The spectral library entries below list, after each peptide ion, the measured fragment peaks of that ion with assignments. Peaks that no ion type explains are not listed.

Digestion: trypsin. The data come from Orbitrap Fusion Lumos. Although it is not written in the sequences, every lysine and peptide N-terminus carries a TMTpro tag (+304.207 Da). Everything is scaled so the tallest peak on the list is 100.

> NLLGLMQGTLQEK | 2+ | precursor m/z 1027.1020
MZ=305.214, I=22, assignment=whole tag / MZ=391.262, I=7, assignment=a1 / MZ=419.257, I=83, assignment=b1 / MZ=451.320, I=63, assignment=y1 /
MZ=504.346, I=24, assignment=a2 / MZ=532.341, I=81, assignment=b2 / MZ=562.351, I=6, assignment=y2-18 / MZ=580.362, I=46, assignment=y2 /
MZ=617.430, I=16, assignment=a3 / MZ=645.425, I=100, assignment=b3 / MZ=690.409, I=8, assignment=y3-18 / MZ=691.394, I=14, assignment=y3-17 /
MZ=702.447, I=68, assignment=b4 / MZ=708.420, I=49, assignment=y3 / MZ=787.533, I=21, assignment=a5 / MZ=815.530, I=84, assignment=b5 /
MZ=821.503, I=31, assignment=y4 / MZ=918.577, I=5, assignment=a6 / MZ=922.554, I=16, assignment=y5 / MZ=946.571, I=56, assignment=b6 /
MZ=979.574, I=52, assignment=y6 / MZ=1018.096, I=22, assignment=precursor-18(2+) / MZ=1018.589, I=37, assignment=precursor-17(2+) / MZ=1046.635, I=7, assignment=a7 /
MZ=1074.630, I=39, assignment=b7 / MZ=1089.623, I=5, assignment=y7-18 / MZ=1090.605, I=15, assignment=y7-17 / MZ=1107.633, I=31, assignment=y7 /
MZ=1131.652, I=12, assignment=b8 / MZ=1204.701, I=5, assignment=a9 / MZ=1214.691, I=5, assignment=b9-18 / MZ=1232.697, I=26, assignment=b9 /
MZ=1238.671, I=40, assignment=y8 / MZ=1327.775, I=5, assignment=b10-18 / MZ=1345.778, I=15, assignment=b10 / MZ=1351.755, I=10, assignment=y9 /
MZ=1390.768, I=6, assignment=y10-18 / MZ=1408.776, I=54, assignment=y10 / MZ=1473.837, I=15, assignment=b11 / MZ=1521.864, I=20, assignment=y11 /
MZ=1602.878, I=14, assignment=b12 / MZ=1634.953, I=9, assignment=y12
Chance of being right: 99%

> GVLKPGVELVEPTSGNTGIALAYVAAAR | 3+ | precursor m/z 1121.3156
MZ=305.214, I=9, assignment=whole tag / MZ=362.234, I=10, assignment=b1 / MZ=461.304, I=22, assignment=b2 / MZ=503.848, I=36, assignment=b4(2+) /
MZ=546.396, I=10, assignment=a3 / MZ=574.385, I=22, assignment=b3 / MZ=630.419, I=30, assignment=b7(2+) / MZ=694.941, I=94, assignment=b8(2+) /
MZ=721.395, I=27, assignment=y7 / MZ=751.484, I=100, assignment=b9(2+) / MZ=801.015, I=85, assignment=b10(2+) / MZ=816.935, I=18, assignment=y17(2+) /
MZ=865.537, I=94, assignment=b11(2+) / MZ=905.520, I=37, assignment=y9 / MZ=1006.694, I=45, assignment=b4 / MZ=1075.626, I=15, assignment=y11 /
MZ=1115.639, I=13, assignment=precursor-17(3+) / MZ=1347.737, I=18, assignment=y14 / MZ=1535.812, I=11, assignment=y16 / MZ=1632.871, I=79, assignment=y17 /
MZ=1730.078, I=14, assignment=b11 / MZ=1761.910, I=19, assignment=y18 / MZ=1762.920, I=31, assignment=y18 iso1
Chance of being right: 99%